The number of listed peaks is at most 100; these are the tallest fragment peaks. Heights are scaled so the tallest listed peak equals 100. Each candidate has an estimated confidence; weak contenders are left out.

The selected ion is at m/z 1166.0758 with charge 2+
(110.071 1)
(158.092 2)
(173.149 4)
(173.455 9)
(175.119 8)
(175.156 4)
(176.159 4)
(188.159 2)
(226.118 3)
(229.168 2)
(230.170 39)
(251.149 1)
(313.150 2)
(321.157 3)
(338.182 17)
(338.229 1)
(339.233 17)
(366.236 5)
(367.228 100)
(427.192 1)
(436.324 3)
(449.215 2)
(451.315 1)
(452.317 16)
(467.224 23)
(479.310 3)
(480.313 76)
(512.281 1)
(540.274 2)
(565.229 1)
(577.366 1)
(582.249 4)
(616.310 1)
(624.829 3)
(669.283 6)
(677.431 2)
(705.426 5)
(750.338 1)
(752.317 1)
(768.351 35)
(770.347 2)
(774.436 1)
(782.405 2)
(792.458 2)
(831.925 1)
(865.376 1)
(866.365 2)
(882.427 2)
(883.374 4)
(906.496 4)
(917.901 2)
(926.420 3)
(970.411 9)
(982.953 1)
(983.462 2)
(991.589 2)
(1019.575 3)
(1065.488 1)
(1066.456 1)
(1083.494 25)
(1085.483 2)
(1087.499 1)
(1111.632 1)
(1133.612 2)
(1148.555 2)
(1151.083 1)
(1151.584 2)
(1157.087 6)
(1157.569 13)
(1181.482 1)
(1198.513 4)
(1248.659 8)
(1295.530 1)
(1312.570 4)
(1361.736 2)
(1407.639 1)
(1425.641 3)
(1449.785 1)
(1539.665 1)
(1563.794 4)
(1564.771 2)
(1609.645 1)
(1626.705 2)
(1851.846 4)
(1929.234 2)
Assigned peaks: 175.119 is y(1), 338.182 is y(2), 467.224 is y(3), 582.249 is y(4), 669.283 is y(5), 768.351 is y(6), 883.374 is y(7), 970.411 is y(8), 1083.494 is y(9), 1198.513 is y(10), 1312.570 is y(11), 1425.641 is y(12), 1539.665 is y(13), 770.347 is y(13)²⁺, 1626.705 is y(14), 1851.846 is y(16), 926.420 is y(16)²⁺, 982.953 is y(17)²⁺, 367.228 is b(1), 480.313 is b(2), 577.366 is b(3), 705.426 is b(4), 792.458 is b(5), 906.496 is b(6), 1019.575 is b(7), 1133.612 is b(8), 1248.659 is b(9), 624.829 is b(9)²⁺, 1361.736 is b(10), 1563.794 is b(12), 782.405 is b(12)²⁺, 831.925 is b(13)²⁺, 158.092 is y(1)-NH3, 321.157 is y(2)-NH3, 449.215 is y(3)-H2O, 565.229 is y(4)-NH3, 750.338 is y(6)-H2O, 865.376 is y(7)-H2O, 866.365 is y(7)-NH3, 1065.488 is y(9)-H2O, 1066.456 is y(9)-NH3, 1181.482 is y(10)-NH3, 1295.530 is y(11)-NH3, 1407.639 is y(12)-H2O, 917.901 is y(16)-NH3²⁺, 774.436 is b(5)-H2O, 616.310 is b(9)-NH3²⁺, 339.233 is a(1), 452.317 is a(2), 677.431 is a(4), 991.589 is a(7), 1157.087 is p-H2O²⁺, 1157.569 is p-NH3²⁺, 226.118 is int(PQ), 313.150 is int(PQS), 427.192 is int(PQSN), 540.274 is int(PQSNL), 110.071 is imm. H, 230.170 is whole tag, 983.462 is y(17)²⁺ iso1
Best candidate: (tmt)-HLPQSNLNDISDVSDEYR (prob. 99%)
Explained intensity: 89%
Observed mass: 2330.137 Da

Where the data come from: The analysed material came from Arabidopsis thaliana. Conditions of this sample: material: seedling. Proteins were digested with trypsin. Fragmentation: HCD; instrument: Q Exactive.